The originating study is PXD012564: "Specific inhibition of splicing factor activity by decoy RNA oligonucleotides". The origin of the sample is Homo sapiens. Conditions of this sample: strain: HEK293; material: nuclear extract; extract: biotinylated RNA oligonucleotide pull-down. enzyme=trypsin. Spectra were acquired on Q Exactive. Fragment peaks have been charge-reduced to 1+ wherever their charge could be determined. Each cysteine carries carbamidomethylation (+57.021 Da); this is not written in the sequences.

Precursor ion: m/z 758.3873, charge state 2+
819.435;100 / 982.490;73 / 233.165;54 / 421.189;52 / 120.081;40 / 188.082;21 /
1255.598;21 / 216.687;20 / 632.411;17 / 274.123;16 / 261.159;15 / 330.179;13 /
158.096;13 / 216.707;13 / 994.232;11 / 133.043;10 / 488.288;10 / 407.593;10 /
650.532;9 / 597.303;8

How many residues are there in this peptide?
Number of residues: 12.

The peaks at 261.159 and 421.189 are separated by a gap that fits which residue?
The spacing comes out at 160.030. That corresponds to cysteine (C) with carbamidomethylation, residue mass 160.031.

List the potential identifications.
  FICIYPAYLNNK, probability 99%

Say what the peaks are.
y4 (488.288), y7 (819.435), y8 (982.490), b2 (261.159), b3 (421.189), b10 (1255.598), a2 (233.165), internal IC (274.123), immonium F (120.081), immonium C(cam) (133.043)

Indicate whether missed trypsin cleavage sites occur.
None present.

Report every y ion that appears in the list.
y4, y7 and y8.